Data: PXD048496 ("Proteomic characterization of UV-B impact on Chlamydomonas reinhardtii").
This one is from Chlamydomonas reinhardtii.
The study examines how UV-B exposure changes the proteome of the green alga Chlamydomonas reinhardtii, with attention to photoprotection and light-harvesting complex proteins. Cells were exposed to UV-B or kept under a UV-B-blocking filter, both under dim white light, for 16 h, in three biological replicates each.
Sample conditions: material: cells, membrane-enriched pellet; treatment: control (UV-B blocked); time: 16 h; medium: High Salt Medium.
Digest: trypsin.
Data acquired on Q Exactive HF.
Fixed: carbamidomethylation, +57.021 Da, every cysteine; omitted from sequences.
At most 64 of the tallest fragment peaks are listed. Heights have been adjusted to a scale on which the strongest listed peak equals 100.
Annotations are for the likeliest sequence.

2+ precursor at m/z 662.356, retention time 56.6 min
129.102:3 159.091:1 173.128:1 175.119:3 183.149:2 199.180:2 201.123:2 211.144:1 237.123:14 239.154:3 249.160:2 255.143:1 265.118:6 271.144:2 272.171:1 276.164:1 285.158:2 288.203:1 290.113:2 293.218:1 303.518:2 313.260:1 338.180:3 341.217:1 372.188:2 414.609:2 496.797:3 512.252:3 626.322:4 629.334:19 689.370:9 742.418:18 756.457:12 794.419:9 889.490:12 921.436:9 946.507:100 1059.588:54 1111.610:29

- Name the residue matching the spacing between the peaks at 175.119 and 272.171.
  The gap is 97.052, which matches proline (P), residue mass 97.053.

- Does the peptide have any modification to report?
  None.

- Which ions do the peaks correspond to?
  - 175.119: y_1
- 272.171: y_2
- 629.334: y_6
- 742.418: y_7
- 889.490: y_8
- 946.507: y_9
- 1059.588: y_10
- 265.118: b_2
- 255.143: y_2-NH3
- 237.123: a_2
- 173.128: internal-LS-CO
- 201.123: internal-LS

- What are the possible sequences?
  TYIGFLSVNGPR
Reliability: 0.99

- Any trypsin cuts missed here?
  None were missed.

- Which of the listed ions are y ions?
  y1, y2, y6, y7, y8, y9 and y10.